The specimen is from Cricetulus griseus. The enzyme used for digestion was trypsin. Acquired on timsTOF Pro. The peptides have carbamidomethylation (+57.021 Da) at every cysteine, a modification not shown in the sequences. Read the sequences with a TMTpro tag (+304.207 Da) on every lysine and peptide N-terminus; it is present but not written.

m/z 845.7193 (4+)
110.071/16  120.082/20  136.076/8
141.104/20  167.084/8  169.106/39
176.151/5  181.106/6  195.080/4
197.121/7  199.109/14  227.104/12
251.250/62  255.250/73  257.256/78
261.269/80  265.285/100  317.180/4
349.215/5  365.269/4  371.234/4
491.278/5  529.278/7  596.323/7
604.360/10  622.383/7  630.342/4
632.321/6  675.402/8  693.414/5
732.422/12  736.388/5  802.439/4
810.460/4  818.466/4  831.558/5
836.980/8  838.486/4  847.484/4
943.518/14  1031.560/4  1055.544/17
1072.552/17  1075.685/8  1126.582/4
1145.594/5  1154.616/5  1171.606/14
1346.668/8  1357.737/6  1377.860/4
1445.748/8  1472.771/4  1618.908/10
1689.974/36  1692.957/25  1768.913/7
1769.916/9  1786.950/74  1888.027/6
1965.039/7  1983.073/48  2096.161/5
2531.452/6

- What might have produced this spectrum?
  ADLAGNPEVILPVPAFNVINGGSHAGNK (very high, 99%)

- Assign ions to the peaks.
  * 622.383 = y3 +GNK
* 693.414 = y4 +A
* 1031.560 = y8
* 1145.594 = y9 +N
* 1357.737 = y11 +VI
* 736.388 = y12^2 +N
* 1786.950 = y15 +PAF
* 596.323 = y15^3
* 1983.073 = y17 +PV
* 2096.161 = y18 +L
* 491.278 = b2 +AD
* 604.360 = b3 +L
* 675.402 = b4 +A
* 732.422 = b5 +G
* 943.518 = b7 +NP
* 1072.552 = b8 +E
* 1171.606 = b9 +V
* 1768.913 = y15-H2O
* 1769.916 = y15-NH3
* 1965.039 = y17-H2O
* 1055.544 = b8-NH3
* 1154.616 = b9-NH3
* 529.278 = internal PAFNV
* 110.071 = Imm-H
* 120.082 = Imm-F

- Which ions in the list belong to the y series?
  y3, y4, y8, y9, y11, y12, y15, y17 and y18.

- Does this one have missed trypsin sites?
  Count: 0.

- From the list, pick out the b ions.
  b2, b3, b4, b5, b7, b8 and b9.